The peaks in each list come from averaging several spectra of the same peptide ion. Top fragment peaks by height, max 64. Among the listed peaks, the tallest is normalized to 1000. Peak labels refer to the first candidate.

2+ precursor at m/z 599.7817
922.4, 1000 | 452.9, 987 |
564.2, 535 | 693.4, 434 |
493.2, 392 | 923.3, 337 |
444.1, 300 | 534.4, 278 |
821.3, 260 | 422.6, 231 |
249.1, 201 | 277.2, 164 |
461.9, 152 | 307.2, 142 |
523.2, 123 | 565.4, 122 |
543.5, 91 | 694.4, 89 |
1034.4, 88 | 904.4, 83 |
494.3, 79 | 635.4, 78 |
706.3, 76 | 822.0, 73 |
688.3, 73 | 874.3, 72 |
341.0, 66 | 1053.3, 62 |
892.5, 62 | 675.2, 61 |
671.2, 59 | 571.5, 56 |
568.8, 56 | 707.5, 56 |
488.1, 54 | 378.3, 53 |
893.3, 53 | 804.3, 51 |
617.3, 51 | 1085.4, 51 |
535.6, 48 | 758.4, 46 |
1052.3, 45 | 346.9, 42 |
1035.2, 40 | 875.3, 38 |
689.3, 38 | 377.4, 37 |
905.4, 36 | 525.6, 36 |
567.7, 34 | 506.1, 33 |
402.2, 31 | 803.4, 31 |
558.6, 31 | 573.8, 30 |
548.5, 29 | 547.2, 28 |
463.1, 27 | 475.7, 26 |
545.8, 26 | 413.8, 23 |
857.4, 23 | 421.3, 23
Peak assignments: 307.2 -> y2 +C[+57.0215]K, 493.2 -> y3 +W, 564.2 -> y4 +A, 693.4 -> y5 +E, 821.3 -> y6 +Q, 922.4 -> y7 +T, 461.9 -> y7++, 1085.4 -> y8 +Y, 543.5 -> y8++, 277.2 -> b2 +LY, 378.3 -> b3 +T, 635.4 -> b5 +QE, 706.3 -> b6 +A, 892.5 -> b7 +W, 1052.3 -> b8 +C[+57.0215], 547.2 -> y4-NH3, 675.2 -> y5-H2O, 803.4 -> y6-H2O, 804.3 -> y6-NH3, 904.4 -> y7-H2O, 452.9 -> y7-H2O++, 534.4 -> y8-H2O++, 617.3 -> b5-H2O, 688.3 -> b6-H2O, 1034.4 -> b8-H2O, 249.1 -> a2, 494.3 -> y3 isotope, 694.4 -> y5 isotope, 923.3 -> y7 isotope
What it could be:
1) LYTQEAWC[+57.0215]K | firm, 99%
PTMs: carbamidomethylation on C8
Molecular formula: C54H79N13O16S
Taxon: Schizosaccharomyces pombe

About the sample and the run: The sample was sourced from Schizosaccharomyces pombe. Fragmentation method: CID. Fragment tolerance: 0.5 m/z.